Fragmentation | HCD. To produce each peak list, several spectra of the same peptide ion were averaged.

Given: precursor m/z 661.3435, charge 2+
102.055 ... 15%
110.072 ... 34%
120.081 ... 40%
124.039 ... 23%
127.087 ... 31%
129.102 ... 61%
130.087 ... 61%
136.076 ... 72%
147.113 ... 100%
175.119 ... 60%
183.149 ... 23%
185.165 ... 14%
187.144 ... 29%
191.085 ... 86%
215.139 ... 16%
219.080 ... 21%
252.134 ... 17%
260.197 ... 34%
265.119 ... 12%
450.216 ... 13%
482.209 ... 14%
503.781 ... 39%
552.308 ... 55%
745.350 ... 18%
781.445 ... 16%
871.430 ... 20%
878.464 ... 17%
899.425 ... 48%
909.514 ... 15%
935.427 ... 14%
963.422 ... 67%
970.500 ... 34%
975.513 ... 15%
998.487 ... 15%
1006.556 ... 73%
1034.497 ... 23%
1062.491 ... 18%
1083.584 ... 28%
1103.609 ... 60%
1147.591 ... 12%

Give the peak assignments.
147.113 (y1) | 191.085 (a2) | 1006.556 (y9) | 963.422 (b9) | 130.087 (y1-NH3) | 129.102 (y1-H2O) | 1103.609 (y10) | 552.308 (y10++) | 899.425 (b9-CH4SO) | 503.781 (y9++) | 260.197 (y2) | 1034.497 (a10) | 219.080 (b2) | 1062.491 (b10) | 252.134 (b3-CH4SO) | 781.445 (y7) | 998.487 (b10-CH4SO) | 935.427 (a9)

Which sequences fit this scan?
M(ox)APPQISAEVLK with a sodium ion in place of a proton (+21.982 Da); the site is not settled [0.99]

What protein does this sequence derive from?
Chaperone protein DnaK (dnaK, P0A6Y8), residues 110 to 121.

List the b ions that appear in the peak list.
b2, b9 and b10.